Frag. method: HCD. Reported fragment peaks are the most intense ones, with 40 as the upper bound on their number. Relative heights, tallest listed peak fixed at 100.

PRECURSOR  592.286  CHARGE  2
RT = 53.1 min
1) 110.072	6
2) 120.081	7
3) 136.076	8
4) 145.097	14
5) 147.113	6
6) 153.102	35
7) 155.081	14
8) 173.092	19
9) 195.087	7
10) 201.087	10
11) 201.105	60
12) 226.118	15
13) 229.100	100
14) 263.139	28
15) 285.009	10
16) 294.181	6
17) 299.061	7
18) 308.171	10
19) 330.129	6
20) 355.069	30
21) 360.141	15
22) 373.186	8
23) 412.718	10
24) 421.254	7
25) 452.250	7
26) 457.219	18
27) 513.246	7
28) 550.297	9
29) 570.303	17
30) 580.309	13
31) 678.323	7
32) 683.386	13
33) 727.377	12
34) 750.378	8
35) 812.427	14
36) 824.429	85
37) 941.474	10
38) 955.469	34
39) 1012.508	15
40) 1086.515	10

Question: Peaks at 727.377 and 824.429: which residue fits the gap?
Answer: The gap equals 97.052 and corresponds to proline (P), which has a residue mass of 97.053.

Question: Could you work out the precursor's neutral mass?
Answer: 1182.557 Da, from (m/z − 1.00728) × 2.

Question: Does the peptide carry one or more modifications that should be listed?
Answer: No modifications to list.

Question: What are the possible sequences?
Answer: PMMPFGASAFK
Estimated confidence: 99%

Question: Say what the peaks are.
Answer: 229.100 b2 | 824.429 y8 | 201.105 a2 | 955.469 y9 | 360.141 b3 | 580.309 y6 | 727.377 y7 | 1086.515 y10 | 412.718 y8^2+ | 373.186 int PFGA | 452.250 y4 | 120.081 imm(F) | 294.181 y2 | 147.113 y1

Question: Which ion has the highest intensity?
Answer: m/z 229.100 is due to b2, that is, the first 2 residues (PM), charge 1+.

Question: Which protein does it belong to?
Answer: Serine/threonine-protein kinase PAK 5 (PAK5, Q9P286), residues 295 to 305.

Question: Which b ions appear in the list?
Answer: b2 and b3.